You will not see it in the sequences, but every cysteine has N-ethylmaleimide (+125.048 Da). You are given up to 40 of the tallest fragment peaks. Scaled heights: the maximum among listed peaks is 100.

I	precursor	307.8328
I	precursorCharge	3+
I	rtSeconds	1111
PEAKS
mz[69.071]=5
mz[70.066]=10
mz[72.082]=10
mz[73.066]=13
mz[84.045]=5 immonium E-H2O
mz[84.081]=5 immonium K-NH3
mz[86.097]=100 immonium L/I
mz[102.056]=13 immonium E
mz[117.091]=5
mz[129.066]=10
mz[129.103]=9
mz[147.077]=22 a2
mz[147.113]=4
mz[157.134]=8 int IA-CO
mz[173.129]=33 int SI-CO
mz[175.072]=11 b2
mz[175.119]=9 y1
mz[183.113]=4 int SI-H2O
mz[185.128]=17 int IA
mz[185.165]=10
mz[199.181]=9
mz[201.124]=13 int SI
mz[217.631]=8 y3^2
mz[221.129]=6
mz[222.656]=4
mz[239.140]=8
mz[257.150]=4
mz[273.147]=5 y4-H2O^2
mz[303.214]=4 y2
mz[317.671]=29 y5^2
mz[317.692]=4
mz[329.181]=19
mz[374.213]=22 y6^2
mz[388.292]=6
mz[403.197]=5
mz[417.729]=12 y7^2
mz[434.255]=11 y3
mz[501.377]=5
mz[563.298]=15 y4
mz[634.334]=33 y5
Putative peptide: SSIAEMKR, probability 99%
Chemical formula: C37H68N12O13S; Organism: Drosophila melanogaster; Observed mass: 920.477 Da; Residues whose order the peaks leave open: none

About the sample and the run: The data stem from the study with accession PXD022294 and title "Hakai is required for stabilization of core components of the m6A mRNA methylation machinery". This sample is of Drosophila melanogaster origin. Digested with trypsin. Spectra were acquired by HCD fragmentation; the instrument was Q Exactive Plus.